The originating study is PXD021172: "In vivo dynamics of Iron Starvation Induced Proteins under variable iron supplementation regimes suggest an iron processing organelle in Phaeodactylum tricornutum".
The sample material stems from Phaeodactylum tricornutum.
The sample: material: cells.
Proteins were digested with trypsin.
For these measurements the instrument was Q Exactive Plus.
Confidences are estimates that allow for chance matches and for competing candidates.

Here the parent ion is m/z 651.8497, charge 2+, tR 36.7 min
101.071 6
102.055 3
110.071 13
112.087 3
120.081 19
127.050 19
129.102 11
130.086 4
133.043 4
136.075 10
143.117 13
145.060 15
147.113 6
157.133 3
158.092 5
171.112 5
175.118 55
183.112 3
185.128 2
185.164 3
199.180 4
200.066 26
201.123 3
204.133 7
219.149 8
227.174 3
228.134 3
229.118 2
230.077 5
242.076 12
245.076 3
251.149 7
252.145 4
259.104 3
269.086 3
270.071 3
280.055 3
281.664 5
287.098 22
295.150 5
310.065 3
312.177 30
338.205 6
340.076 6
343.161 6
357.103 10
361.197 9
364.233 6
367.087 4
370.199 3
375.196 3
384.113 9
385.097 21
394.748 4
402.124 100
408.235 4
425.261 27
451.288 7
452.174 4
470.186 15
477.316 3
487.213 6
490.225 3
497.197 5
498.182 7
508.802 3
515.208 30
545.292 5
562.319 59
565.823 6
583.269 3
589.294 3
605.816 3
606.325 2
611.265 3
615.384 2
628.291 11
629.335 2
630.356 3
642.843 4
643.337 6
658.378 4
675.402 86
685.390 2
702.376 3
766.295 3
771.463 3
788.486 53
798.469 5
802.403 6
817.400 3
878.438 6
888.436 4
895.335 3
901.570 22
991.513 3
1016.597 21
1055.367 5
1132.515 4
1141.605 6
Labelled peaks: [(110.071, "immonium H"), (112.087, "immonium R-17"), (145.060, "a1"), (158.092, "y1-17"), (175.118, "y1"), (199.180, "internal LI-28"), (201.123, "internal DL-28"), (227.174, "internal LI"), (229.118, "internal DL"), (230.077, "internal ND"), (251.149, "internal LH"), (259.104, "a2"), (269.086, "b2-18"), (270.071, "b2-17"), (287.098, "b2"), (295.150, "y2-17"), (312.177, "y2"), (338.205, "y5^2"), (343.161, "internal NDL"), (364.233, "internal ILH"), (384.113, "b3-18"), (385.097, "b3-17"), (394.748, "y6^2"), (402.124, "b3"), (408.235, "y3-17"), (425.261, "y3"), (451.288, "y7^2"), (477.316, "internal LILH"), (487.213, "a4"), (497.197, "b4-18"), (498.182, "b4-17"), (508.802, "y8^2"), (515.208, "b4"), (545.292, "y4-17"), (562.319, "y4"), (565.823, "y9^2"), (611.265, "b5-17"), (628.291, "b5"), (642.843, "prec-18^2"), (643.337, "prec-17^2"), (658.378, "y5-17"), (675.402, "y5"), (771.463, "y6-17"), (788.486, "y6"), (878.438, "b7"), (901.570, "y7"), (991.513, "b8"), (1016.597, "y8")]
Top hit: D(cam)NDLILHLHR - 0.65; (cam)-DNDLILHLHR - 0.25
The doubt is over which residue is modified.
Species: Phaeodactylum tricornutum
Neutral mass: 1301.685 Da